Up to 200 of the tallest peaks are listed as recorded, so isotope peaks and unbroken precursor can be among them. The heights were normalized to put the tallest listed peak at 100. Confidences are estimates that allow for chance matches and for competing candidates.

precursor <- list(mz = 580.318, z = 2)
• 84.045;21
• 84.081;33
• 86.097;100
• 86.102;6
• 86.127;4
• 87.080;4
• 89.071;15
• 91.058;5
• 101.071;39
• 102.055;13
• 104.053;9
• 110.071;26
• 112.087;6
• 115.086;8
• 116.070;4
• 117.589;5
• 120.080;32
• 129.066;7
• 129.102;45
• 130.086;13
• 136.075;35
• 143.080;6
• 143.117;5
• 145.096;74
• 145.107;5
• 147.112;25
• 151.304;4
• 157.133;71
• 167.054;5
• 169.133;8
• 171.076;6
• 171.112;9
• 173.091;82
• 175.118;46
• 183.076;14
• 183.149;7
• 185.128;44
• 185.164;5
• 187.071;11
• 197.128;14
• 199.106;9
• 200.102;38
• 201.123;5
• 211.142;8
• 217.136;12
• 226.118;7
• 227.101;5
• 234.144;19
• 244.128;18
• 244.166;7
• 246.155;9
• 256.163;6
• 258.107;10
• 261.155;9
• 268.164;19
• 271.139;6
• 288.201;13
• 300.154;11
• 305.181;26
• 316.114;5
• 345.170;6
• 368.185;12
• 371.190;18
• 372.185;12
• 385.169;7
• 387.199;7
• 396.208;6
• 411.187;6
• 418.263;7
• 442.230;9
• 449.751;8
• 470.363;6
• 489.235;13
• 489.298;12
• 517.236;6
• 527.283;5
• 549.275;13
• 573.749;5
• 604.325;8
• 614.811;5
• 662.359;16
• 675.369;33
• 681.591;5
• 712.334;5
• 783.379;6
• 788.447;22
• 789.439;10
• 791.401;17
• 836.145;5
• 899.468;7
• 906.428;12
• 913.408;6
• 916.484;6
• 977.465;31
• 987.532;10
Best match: TAAQLADAIASK
Assignment confidence: 99%
Other contenders: none
Modifications: none
Elemental formula: C49H86N14O18
Theoretical neutral mass: 1158.6245 Da
Matched intensity: 46%
Cleavages seen: 10 of 11
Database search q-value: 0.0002
Protein match: Putative Polysaccharide export protein (NITMOv2_3416, A0A0K2GFS0)
Taxon: Nitrospira moscoviensis
Precursor neutral mass: 1158.621 Da
Matched peaks:
- 147.112: y1
- 234.144: y2
- 305.181: y3
- 418.263: y4
- 489.298: y5
- 604.325: y6
- 675.369: y7
- 788.447: y8
- 987.532: y10
- 173.091: b2
- 244.128: b3
- 372.185: b4
- 129.102: y1-H2O
- 130.086: y1-NH3
- 899.468: y9-NH3
- 449.751: y9-H2O++
- 226.118: b3-H2O
- 145.096: a2
- 256.163: AIA internal
- 258.107: ADA internal
- 271.139: AAQ internal
- 300.154: LAD internal
- 371.190: LADA internal
- 84.045: immonium Q-NH3
- 84.081: immonium K-NH3
- 86.097: immonium L/I
- 101.071: immonium Q

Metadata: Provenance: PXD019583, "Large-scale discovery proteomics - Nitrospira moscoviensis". The sample was taken from Nitrospira moscoviensis. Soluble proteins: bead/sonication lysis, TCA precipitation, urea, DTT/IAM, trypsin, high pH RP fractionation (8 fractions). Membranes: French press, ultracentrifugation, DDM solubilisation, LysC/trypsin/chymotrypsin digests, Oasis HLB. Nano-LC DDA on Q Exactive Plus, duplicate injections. The sample: run type: fraction series; strain: M-1; genome: NZ_CP011801.1; material: cells; medium: NOB mineral salts medium with nitrite; setting: membrane bioreactor, steady state; extract: soluble protein fraction, high pH reversed-phase fractionated; fraction: high pH fraction 3. Proteolytic enzyme: trypsin.